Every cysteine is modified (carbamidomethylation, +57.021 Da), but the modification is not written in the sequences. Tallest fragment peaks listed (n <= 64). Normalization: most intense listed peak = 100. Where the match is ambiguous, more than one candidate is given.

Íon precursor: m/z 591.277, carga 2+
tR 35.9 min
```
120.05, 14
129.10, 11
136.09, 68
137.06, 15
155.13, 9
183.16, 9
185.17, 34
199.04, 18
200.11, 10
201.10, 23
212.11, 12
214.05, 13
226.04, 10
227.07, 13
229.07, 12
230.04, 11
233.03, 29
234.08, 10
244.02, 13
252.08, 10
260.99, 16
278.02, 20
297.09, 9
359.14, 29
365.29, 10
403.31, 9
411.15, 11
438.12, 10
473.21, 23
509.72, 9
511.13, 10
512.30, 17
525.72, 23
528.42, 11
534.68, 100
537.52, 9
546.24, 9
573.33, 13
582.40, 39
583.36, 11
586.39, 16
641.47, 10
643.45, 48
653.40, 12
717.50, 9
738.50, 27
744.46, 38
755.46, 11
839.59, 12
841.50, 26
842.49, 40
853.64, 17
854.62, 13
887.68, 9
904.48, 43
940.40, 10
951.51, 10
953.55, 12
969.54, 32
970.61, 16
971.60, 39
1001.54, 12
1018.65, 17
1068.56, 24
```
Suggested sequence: YNCTGLNFGK(+8.01), confident, 99%
Mods: a heavy SILAC label on K10
Intensity explained: 28%
Protein's organism: Homo sapiens
Assigned peaks: 643.45 y6 | 904.48 y8 | 582.40 precursor-H2O^2 | 744.46 y7 | 359.14 y3 | 473.21 y4 | 278.02 b2 | 1018.65 y9 | 586.39 y5 | 260.99 b2-NH3 | 120.05 imm F | 1001.54 y9-NH3 | 212.11 y2 | 438.12 b3 | 155.13 y1

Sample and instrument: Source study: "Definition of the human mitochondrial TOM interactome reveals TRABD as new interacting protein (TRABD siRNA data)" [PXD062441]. The sample material stems from Homo sapiens. Protein digestion was performed with trypsin. The measurements used Orbitrap Ascend as the mass spectrometer and HCD for fragmentation. Expect fragment mass errors of up to 0.5 m/z.